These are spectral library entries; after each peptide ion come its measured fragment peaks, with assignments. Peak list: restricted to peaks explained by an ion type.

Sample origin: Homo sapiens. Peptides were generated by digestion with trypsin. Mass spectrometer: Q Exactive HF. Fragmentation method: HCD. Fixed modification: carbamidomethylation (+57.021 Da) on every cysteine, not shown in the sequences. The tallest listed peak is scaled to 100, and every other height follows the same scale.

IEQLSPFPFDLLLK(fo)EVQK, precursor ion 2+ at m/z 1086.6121
215.14	13	a2
243.14	26	b2
311.18	7	internal QLS-18
329.19	18	internal QLS
353.19	8	b3-18
371.19	80	b3
374.24	7	y3
473.24	8	internal PFDL
484.28	17	b4
489.25	7	internal PFPF
503.28	10	y4
553.29	12	b5-18
571.31	16	b5
586.32	14	internal PFDLL
659.37	27	y5
679.39	10	y11^2
772.45	19	y6
815.43	7	b7
885.54	16	y7
998.62	13	y8
1357.79	62	y11
1601.90	100	y13
1688.92	37	y14
1801.99	8	y15
P(correct): 90%